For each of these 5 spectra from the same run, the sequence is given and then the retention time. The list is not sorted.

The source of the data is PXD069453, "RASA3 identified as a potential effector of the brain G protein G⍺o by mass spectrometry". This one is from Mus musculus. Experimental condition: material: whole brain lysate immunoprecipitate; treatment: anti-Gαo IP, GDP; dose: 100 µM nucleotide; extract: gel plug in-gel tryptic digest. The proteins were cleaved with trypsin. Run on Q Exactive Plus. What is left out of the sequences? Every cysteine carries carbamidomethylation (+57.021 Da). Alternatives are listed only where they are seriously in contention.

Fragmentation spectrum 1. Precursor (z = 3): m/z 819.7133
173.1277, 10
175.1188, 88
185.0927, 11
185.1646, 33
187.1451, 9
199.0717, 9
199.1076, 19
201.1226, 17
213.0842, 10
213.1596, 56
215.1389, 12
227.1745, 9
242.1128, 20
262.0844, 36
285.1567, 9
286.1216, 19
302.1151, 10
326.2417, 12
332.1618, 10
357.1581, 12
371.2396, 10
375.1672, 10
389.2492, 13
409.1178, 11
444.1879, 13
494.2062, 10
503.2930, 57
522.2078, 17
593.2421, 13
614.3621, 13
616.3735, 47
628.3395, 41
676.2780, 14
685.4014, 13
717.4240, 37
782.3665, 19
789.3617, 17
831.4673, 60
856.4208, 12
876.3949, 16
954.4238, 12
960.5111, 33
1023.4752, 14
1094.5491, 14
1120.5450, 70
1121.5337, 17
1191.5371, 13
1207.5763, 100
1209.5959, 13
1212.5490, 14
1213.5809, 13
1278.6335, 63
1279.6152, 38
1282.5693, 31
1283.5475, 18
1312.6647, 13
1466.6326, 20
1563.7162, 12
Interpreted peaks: [(175.1188, "y1"), (389.2492, "y3"), (503.2930, "y4"), (616.3735, "y5"), (717.4240, "y6"), (831.4673, "y7"), (960.5111, "y8"), (1120.5450, "y9"), (1207.5763, "y10"), (1278.6335, "y11"), (1563.7162, "y14"), (782.3665, "y14++"), (262.0844, "b2"), (409.1178, "b3"), (522.2078, "b4"), (593.2421, "b5"), (371.2396, "y3-H2O"), (676.2780, "b6-H2O"), (789.3617, "b7-H2O"), (876.3949, "b8-H2O"), (494.2062, "a4"), (173.1277, "int IS-CO"), (185.0927, "int SP"), (187.1451, "int TI-CO"), (201.1226, "int IS"), (215.1389, "int TI"), (242.1128, "int SPG"), (286.1216, "int PGM"), (332.1618, "int M[+15.9949]IA"), (357.1581, "int PGMA"), (444.1879, "int PGMAS")]
ID: TCM[+15.9949]IATISPGMASCENTLNTLR
Probability correct: 0.99
Lower-ranked matches: none
RT: 118.7 min

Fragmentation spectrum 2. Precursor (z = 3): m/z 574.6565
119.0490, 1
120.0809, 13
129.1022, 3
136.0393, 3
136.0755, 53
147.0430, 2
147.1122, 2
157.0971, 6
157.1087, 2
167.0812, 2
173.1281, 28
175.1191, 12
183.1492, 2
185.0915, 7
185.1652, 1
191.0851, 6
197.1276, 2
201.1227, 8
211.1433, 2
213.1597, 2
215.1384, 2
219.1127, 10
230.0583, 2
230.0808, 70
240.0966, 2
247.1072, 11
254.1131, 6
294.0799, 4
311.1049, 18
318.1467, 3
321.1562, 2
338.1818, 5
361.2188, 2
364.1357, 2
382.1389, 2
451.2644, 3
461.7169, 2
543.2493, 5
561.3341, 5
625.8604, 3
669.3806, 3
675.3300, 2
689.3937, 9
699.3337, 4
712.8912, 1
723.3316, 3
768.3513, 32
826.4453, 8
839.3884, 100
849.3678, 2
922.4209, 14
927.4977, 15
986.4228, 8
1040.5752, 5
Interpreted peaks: [(175.1191, "y1"), (361.2188, "y3"), (561.3341, "y5"), (689.3937, "y6"), (826.4453, "y7"), (927.4977, "y8"), (1040.5752, "y9"), (625.8604, "y11++"), (669.3806, "y12++"), (712.8912, "y13++"), (201.1227, "b2"), (157.1087, "y1-H2O"), (173.1281, "a2")]
ID: SLPSSPLLTHQSISVR
Probability correct: 0.99
Lower-ranked matches: none
RT: 102.0 min

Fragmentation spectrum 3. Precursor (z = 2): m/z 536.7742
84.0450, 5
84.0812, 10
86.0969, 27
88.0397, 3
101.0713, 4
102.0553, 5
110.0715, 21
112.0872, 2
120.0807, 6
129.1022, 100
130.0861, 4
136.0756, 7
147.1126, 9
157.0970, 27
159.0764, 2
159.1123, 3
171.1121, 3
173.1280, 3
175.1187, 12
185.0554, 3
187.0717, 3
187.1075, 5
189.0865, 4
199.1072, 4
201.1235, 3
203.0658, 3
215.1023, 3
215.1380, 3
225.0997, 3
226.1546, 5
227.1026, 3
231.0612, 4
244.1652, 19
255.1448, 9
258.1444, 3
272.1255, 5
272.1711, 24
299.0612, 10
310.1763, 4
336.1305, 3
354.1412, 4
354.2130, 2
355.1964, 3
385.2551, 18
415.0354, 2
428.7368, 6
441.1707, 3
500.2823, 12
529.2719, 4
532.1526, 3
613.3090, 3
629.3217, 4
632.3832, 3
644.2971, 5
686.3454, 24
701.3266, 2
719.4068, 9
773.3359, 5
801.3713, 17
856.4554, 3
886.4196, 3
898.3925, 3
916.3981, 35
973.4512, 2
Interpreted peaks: [(147.1126, "y1"), (244.1652, "y2"), (632.3832, "y5"), (719.4068, "y6"), (856.4554, "y7"), (428.7368, "y7++"), (354.1412, "b3"), (441.1707, "b4"), (701.3266, "b6"), (129.1022, "y1-H2O"), (130.0861, "y1-NH3"), (226.1546, "y2-H2O"), (354.2130, "y3-H2O"), (355.1964, "y3-NH3"), (336.1305, "b3-H2O"), (189.0865, "a2"), (84.0450, "imm(E-H2O)"), (84.0812, "imm(K-NH3)"), (86.0969, "imm(L/I)"), (101.0713, "imm(Q)"), (102.0553, "imm(E)"), (110.0715, "imm(H)"), (120.0807, "imm(F)")]
ID: SEHSLFQPK
Probability correct: 0.99
Lower-ranked matches: none
RT: 52.4 min

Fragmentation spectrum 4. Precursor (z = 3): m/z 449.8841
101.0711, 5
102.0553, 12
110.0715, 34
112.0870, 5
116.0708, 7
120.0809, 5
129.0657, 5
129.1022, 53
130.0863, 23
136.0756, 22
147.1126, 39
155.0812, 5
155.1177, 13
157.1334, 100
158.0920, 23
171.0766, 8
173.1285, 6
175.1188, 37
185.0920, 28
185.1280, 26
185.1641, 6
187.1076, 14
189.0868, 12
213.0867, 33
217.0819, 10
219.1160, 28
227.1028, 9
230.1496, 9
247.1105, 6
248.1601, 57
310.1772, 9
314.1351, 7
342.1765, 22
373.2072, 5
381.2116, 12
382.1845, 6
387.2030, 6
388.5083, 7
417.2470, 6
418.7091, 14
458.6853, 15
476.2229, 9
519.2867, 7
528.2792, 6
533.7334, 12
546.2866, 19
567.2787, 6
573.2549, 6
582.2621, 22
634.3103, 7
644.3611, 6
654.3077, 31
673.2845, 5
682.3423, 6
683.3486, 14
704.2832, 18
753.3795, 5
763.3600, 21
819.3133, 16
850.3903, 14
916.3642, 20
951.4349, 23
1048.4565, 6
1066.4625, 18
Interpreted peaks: [(147.1126, "y1"), (248.1601, "y2"), (519.2867, "y4"), (634.3103, "y5"), (763.3600, "y6"), (382.1845, "y6++"), (850.3903, "y7"), (951.4349, "y8"), (476.2229, "y8++"), (1066.4625, "y9"), (533.7334, "y9++"), (582.2621, "y10++"), (388.5083, "y10+++"), (185.1280, "b2"), (129.1022, "y1-H2O"), (130.0863, "y1-NH3"), (230.1496, "y2-H2O"), (116.0708, "y2-NH3++"), (1048.4565, "y9-H2O"), (573.2549, "y10-H2O++"), (567.2787, "b6-H2O"), (157.1334, "a2"), (171.0766, "int TS-H2O"), (185.0920, "int PD-CO"), (189.0868, "int TS"), (213.0867, "int PD"), (217.0819, "int DT"), (314.1351, "int PDT"), (102.0553, "imm(E)"), (112.0870, "imm(R-NH3)")]
ID: ALPDTSEDRDTK
Probability correct: 0.99
Lower-ranked matches: none
RT: 35.1 min

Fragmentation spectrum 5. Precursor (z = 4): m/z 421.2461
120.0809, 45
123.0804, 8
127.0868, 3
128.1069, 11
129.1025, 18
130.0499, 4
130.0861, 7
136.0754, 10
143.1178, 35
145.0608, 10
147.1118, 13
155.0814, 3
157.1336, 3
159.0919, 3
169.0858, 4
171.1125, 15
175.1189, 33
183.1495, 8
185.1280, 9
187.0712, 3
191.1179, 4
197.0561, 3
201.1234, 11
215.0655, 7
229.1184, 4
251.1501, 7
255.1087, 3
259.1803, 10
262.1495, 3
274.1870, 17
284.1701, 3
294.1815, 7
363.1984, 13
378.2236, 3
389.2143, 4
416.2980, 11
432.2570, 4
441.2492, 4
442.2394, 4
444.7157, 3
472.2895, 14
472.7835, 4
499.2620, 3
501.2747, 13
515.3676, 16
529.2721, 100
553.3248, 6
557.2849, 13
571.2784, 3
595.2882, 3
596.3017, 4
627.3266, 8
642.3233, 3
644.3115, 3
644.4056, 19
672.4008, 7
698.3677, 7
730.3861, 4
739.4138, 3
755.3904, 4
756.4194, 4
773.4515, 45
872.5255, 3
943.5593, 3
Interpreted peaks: [(175.1189, "y1"), (416.2980, "y3"), (515.3676, "y4"), (644.4056, "y5"), (773.4515, "y6"), (872.5255, "y7"), (943.5593, "y8"), (472.2895, "y8++"), (529.2721, "b5"), (739.4138, "b7"), (756.4194, "y6-NH3"), (378.2236, "y6-H2O++"), (255.1087, "b2-NH3"), (501.2747, "a5")]
ID: DRLSGPLAVEEVLKR
Probability correct: 0.99
Lower-ranked matches: none
RT: 114.8 min